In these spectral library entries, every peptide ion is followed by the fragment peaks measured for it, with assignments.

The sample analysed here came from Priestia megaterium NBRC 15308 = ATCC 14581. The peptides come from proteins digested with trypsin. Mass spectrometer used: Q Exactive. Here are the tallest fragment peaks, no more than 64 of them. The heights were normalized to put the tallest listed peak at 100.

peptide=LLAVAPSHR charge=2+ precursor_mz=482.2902
86.097|100 (imm. L/I)
136.076|73
84.081|34
199.180|32 (a2)
129.102|32
72.081|31 (imm. V)
227.175|24 (b2)
249.159|19
70.066|15 (imm. P)
120.081|15
175.119|15 (y1)
496.260|14 (y4)
84.045|12
248.635|9 (y4++)
257.161|9
258.145|8
143.118|8 (internal-AV-CO)
298.212|8 (b3)
185.164|7
185.129|6 (internal-LA)
235.144|6
158.092|6 (y1-NH3)
171.113|6 (internal-AV)
567.298|6 (y5)
196.145|5
239.150|5
147.112|5
372.222|5
102.055|5
129.066|5
130.086|5
242.149|5 (internal-AVA)
240.133|5
112.087|4 (imm. R-NH3)
737.406|4 (y7)
110.071|4 (imm. H)
173.092|4
197.129|4
445.249|4
101.071|3
115.087|3
428.221|3
139.086|3
284.153|3 (y5++)
181.061|2
116.071|2
141.066|2
83.061|2
244.095|2
222.124|2
585.837|2
423.702|2
155.082|2
777.019|2
413.300|2
245.903|2
697.148|2
540.483|2
560.282|2
97.753|2
157.134|2 (internal-LA-CO)
223.224|2
226.120|2
195.940|2
Confidence in the match: 98%

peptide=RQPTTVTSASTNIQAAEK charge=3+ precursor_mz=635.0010
566.304|100 (b5-H2O)
584.314|80 (b5)
835.447|67
683.382|59 (b6)
655.387|43 (a6)
171.076|39 (internal-TS-H2O)
853.453|36 (b8-H2O)
529.261|29 (y5-NH3)
773.415|28 (y7)
961.493|27 (y9)
546.287|25 (y5)
285.166|25 (b2)
347.192|23 (y3)
914.503|23 (a9)
766.419|22 (b7-H2O)
147.112|21 (y1)
258.145|20 (y2-H2O)
659.368|19 (y6)
274.651|19
540.285|18
427.231|17 (b8-H2O++)
784.427|15 (b7)
871.461|15 (b8)
639.356|14
874.460|13 (y8)
201.123|13 (internal-TV)
528.276|13 (y5-H2O)
756.419|13
665.372|12 (b6-H2O)
392.719|12 (b7++)
276.156|12 (y2)
483.267|11 (b4)
216.098|9 (internal-TN)
173.128|9 (internal-TV-CO)
409.217|9
143.081|9 (internal-AA)
1032.524|8 (y10)
200.140|8 (internal-NI-CO)
183.112|8 (internal-TV-H2O)
175.119|7
157.108|7
201.088|7 (internal-AE)
242.114|7
383.714|7 (b7-H2O++)
942.500|7 (b9)
189.087|7 (internal-TS)
748.408|7
462.747|7 (b9-H2O++)
200.102|7 (internal-QA)
740.414|6
271.138|6 (internal-QAA)
136.075|6
843.471|6 (a8)
268.139|6 (b2-NH3)
267.108|6
228.134|6 (internal-NI)
240.133|6
342.196|5 (b6++)
159.076|5 (internal-SA)
511.254|5
650.324|5
556.324|5
943.481|5 (y9-H2O)
522.279|5
Confidence in the match: 99%

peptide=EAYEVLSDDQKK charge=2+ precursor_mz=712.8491
136.076|100 (imm. Y)
293.113|52 (internal-YE)
129.102|32 (y1-H2O)
833.432|29 (y7)
720.353|23 (y6)
201.087|21 (b2)
265.118|15 (internal-YE-CO)
932.499|15 (y8)
147.113|14 (y1)
346.140|13 (b3-H2O)
173.092|13 (a2)
318.143|13
183.076|12 (b2-H2O)
518.294|11 (y4)
403.269|10 (y3)
475.183|9 (b4-H2O)
246.181|9
392.181|9 (internal-YEV)
239.150|8
130.086|8 (y1-NH3)
364.149|8 (b3)
240.134|8
357.212|8
102.055|7 (a1)
386.241|7 (y3-NH3)
244.092|7 (internal-DQ)
467.212|6
155.081|6
275.207|6 (y2)
201.123|6 (internal-LS)
119.049|5
235.107|5 (internal-AY)
446.150|5 (internal-SDDQ)
183.112|5 (internal-LS-H2O)
385.256|5 (y3-H2O)
276.086|5
431.179|4 (internal-LSDD)
633.318|4 (y5)
371.191|4
559.231|4
207.112|4 (internal-AY-CO)
202.086|4
815.427|3 (y7-H2O)
687.328|3 (b6-H2O)
310.176|3
1043.537|3 (y9-H2O)
703.863|3
527.297|3
147.044|3
283.143|3
211.107|3 (internal-EV-H2O)
493.192|3 (b4)
127.087|3
258.144|3
213.123|3
338.172|3
243.133|3
417.214|3 (y7++)
229.117|3 (internal-EV)
128.070|3
203.066|3 (internal-SD)
933.486|2
318.094|2 (internal-SDD)
488.307|2
Confidence in the match: 99%

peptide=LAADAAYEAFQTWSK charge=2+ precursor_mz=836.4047
185.128|100 (b2)
847.443|94
521.272|88 (y4)
776.407|87
258.109|85 (internal-AAD)
867.438|75 (y7)
1159.536|75 (y9)
1077.530|68
1230.577|65 (y10)
996.480|58 (y8)
503.298|55
420.225|51 (y3)
329.146|49 (internal-AADA)
234.145|45 (y2)
976.482|44
689.370|44
390.209|42
796.400|41 (y6)
211.144|41
397.209|40
1148.567|38
175.119|38
284.126|37
371.193|36 (b4)
649.329|35 (y5)
559.254|33
1118.490|32
632.302|30 (y5-NH3)
187.071|28
364.150|28 (internal-AYE)
212.103|27
216.135|27 (y2-H2O)
256.165|26 (b3)
200.139|25
272.135|25
228.134|25
213.087|24
728.334|22
183.113|21
400.182|20
293.113|18
470.196|18
289.160|18
758.405|17
283.141|17
311.136|17
1436.726|17
301.150|16
242.150|16
414.234|16 (a5)
396.224|16
349.190|15
183.149|15
231.097|15
346.141|15 (internal-AYE-H2O)
326.171|14
488.216|14
581.265|14
430.206|13
442.229|13 (b5)
214.119|13
359.172|13
1301.614|12 (y11)
424.221|12 (b5-H2O)
Confidence in the match: 99%